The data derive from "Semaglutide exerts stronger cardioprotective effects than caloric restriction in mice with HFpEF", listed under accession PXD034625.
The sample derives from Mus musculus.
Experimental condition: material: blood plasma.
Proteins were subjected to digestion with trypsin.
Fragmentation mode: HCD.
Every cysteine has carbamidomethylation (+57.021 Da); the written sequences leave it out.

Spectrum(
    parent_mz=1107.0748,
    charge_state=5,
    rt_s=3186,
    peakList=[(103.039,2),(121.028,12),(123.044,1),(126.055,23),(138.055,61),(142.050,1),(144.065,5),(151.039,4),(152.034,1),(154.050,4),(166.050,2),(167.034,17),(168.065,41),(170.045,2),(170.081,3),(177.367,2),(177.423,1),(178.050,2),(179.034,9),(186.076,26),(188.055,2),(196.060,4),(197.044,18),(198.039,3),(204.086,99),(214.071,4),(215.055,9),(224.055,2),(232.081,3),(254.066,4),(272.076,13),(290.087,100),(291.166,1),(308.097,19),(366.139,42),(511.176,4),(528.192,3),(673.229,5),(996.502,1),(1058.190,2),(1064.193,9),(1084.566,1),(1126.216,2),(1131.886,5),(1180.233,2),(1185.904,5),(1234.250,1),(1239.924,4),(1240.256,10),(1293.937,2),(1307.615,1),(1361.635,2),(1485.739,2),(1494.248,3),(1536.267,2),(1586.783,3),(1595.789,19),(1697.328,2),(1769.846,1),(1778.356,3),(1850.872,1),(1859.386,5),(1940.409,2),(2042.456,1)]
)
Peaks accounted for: nothing assigned
Assignment: not identified
Observed mass: 5530.338 Da